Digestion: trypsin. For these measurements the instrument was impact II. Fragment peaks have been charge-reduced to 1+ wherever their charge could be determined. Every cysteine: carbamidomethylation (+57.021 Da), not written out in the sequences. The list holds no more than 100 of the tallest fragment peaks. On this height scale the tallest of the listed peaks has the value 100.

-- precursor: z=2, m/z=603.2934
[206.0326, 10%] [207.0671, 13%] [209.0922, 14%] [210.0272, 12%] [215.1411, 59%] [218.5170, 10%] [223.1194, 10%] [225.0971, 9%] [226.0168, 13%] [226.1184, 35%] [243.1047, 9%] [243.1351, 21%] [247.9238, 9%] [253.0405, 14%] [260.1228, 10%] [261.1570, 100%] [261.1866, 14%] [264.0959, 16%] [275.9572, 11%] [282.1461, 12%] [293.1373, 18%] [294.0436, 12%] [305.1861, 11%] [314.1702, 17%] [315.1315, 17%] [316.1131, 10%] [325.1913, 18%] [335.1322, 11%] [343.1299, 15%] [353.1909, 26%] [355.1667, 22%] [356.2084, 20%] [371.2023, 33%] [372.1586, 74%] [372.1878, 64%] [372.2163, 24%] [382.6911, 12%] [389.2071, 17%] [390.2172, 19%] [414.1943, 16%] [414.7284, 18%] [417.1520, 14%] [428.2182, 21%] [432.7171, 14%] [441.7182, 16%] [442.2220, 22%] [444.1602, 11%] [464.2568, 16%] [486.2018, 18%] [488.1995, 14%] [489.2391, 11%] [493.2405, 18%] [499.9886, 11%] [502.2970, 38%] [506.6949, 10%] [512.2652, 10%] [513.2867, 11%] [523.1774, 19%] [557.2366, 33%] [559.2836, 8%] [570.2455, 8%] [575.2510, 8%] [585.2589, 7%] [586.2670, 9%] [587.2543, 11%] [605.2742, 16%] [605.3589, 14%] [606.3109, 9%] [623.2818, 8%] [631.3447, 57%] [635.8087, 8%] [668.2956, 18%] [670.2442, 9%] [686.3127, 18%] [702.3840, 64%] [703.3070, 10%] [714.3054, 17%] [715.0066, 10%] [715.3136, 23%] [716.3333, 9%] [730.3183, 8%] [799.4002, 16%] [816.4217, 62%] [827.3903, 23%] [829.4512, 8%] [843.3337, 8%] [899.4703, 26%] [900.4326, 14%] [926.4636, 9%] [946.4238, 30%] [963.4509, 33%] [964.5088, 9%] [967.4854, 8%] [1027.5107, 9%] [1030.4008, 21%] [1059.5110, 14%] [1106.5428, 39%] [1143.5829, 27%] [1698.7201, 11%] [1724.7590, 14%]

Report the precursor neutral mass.
Neutral mass: 1204.572 Da; formula: (m/z − 1.00728) × 2.

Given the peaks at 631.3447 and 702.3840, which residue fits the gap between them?
The residue mass of alanine (A) is 71.0371, which matches the gap of 71.0393.

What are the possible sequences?
ELM(+15.99)NAELQNK (confidence 0.99)

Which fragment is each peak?
261.1570 -> y(2), 389.2071 -> y(3), 502.2970 -> y(4), 631.3447 -> y(5), 702.3840 -> y(6), 816.4217 -> y(7), 963.4509 -> y(8), 243.1351 -> b(2), 575.2510 -> b(5), 371.2023 -> y(3)-H2O, 372.1878 -> y(3)-NH3, 799.4002 -> y(7)-NH3, 946.4238 -> y(8)-NH3, 1059.5110 -> y(9)-NH3, 372.1586 -> b(3)-H2O, 486.2018 -> b(4)-H2O, 557.2366 -> b(5)-H2O, 215.1411 -> a(2), 314.1702 -> int AEL, 315.1315 -> int NAE, 428.2182 -> int NAEL

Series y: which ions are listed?
y2, y3, y4, y5, y6, y7 and y8.

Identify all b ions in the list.
b2 and b5.

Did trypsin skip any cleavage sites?
Count: 0.